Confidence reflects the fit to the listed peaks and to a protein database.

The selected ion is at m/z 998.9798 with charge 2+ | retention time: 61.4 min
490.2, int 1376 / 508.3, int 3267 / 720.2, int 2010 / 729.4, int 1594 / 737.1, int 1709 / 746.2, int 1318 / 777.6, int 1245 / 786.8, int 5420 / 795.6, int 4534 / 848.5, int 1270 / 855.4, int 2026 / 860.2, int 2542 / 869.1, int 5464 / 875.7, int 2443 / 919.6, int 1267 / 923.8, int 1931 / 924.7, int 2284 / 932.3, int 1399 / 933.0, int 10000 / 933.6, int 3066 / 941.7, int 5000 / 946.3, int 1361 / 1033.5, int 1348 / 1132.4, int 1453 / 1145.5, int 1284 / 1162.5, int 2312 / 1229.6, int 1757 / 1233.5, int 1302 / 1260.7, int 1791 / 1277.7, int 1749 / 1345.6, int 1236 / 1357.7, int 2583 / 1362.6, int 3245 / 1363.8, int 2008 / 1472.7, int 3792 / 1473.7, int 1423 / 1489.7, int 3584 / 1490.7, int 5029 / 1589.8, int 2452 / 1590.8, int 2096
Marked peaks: 490.2 = b4-H2O or y5-NH3; 508.3 = b4; 720.2 = b6; 795.6 = b14^2 or y15^2; 848.5 = b7; 869.1 = b15^2; 919.6 = b8; 933.0 = b17^2; 941.7 = y17^2; 1033.5 = b9; 1145.5 = b10-NH3; 1162.5 = b10; 1233.5 = b11; 1260.7 = y12-NH3; 1277.7 = y12; 1345.6 = b12-NH3; 1362.6 = b12; 1363.8 = b12 13C; 1472.7 = b13-H2O or y14-NH3; 1489.7 = y14; 1490.7 = b13; 1589.8 = b14; 1590.8 = y15
Candidate: DKYTPDKANEAEKVFGAN
Probability: 0.98
Elemental formula: C87H133N23O31
Calculated monoisotopic mass: 1995.9538 Da
Explained intensity: 65%
Cleavages seen: 14 of 17
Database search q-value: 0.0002
From protein: Sulfate adenylyltransferase (sua1, P78937)
Species: Schizosaccharomyces pombe

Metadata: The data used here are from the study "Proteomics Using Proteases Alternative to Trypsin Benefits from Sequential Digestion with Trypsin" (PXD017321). The sample was prepared from Schizosaccharomyces pombe OY26. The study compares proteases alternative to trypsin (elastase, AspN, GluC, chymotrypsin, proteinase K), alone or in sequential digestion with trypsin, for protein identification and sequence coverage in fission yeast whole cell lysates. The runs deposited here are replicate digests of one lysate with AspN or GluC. Conditions of this sample: strain: oy26; material: whole cell lysate; extract: in-gel digest with AspN. Proteolytic enzyme: Asp-N. The instrument in this experiment was LTQ Orbitrap Elite; ions were fragmented by CID. Low-resolution MS/MS; allow 0.5 m/z on fragment masses.